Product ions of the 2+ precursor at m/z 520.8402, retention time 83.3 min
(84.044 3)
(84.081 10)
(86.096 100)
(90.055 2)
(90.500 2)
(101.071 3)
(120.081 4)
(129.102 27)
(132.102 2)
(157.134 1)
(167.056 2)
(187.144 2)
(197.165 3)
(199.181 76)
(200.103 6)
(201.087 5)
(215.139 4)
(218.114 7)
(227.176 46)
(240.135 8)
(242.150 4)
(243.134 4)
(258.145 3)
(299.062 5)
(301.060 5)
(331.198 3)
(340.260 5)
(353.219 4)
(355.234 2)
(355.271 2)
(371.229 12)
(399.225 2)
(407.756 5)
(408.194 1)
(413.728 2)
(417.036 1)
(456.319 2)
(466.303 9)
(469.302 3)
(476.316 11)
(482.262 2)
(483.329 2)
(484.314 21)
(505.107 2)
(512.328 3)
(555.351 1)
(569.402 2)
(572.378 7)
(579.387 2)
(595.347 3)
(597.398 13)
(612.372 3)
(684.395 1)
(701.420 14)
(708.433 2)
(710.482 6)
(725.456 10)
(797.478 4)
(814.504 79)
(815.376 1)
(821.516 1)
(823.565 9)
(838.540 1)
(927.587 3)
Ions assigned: 84.044 is imm. E-H2O | 84.081 is imm. K-NH3 | 86.096 is imm. L/I | 90.055 is y(1) | 101.071 is imm. Q | 199.181 is a(2) | 200.103 is y(2)-H2O | 201.087 is y(2)-NH3 | 215.139 is internal-LE-CO | 218.114 is y(2) | 227.176 is b(2) | 240.135 is internal-EK-H2O | 242.150 is internal-LQ | 243.134 is internal-LE | 258.145 is internal-EK | 331.198 is y(3) | 340.260 is b(3) | 353.219 is internal-LEK-H2O | 355.234 is internal-ILQ | 355.271 is internal-KIL | 371.229 is internal-LEK | 407.756 is y(7)++ | 469.302 is b(4) | 476.316 is b(8)++ | 483.329 is internal-KILQ | 484.314 is internal-ILEK | 512.328 is prec-NH3++ | 555.351 is y(5)-NH3 | 569.402 is a(5) | 572.378 is y(5) | 579.387 is b(5)-H2O | 597.398 is b(5) | 684.395 is y(6)-NH3 | 701.420 is y(6) | 710.482 is b(6) | 797.478 is y(7)-NH3 | 814.504 is y(7) | 823.565 is b(7) | 927.587 is y(8)
Sequence: LILEKILQA, probability 0.99
Calculated monoisotopic mass: 1039.6641 Da
Precursor error: +1.6 ppm
Explained intensity: 83%
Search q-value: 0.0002
Species: Homo sapiens
Residues the ladder does not order: none

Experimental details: Source species: Homo sapiens. Sample details: run type: fraction series; strain: SK-N-MC expressing HLA-A*02:01; material: cells; health: Ewing sarcoma; treatment: interferon gamma; dose: 100 IU/mL; time: 24 h; extract: HLA class I peptides (bb7.2 immunoprecipitation); fraction: 3. Enzyme field: none; sample not digested. Run on Orbitrap Fusion, fragmented with HCD.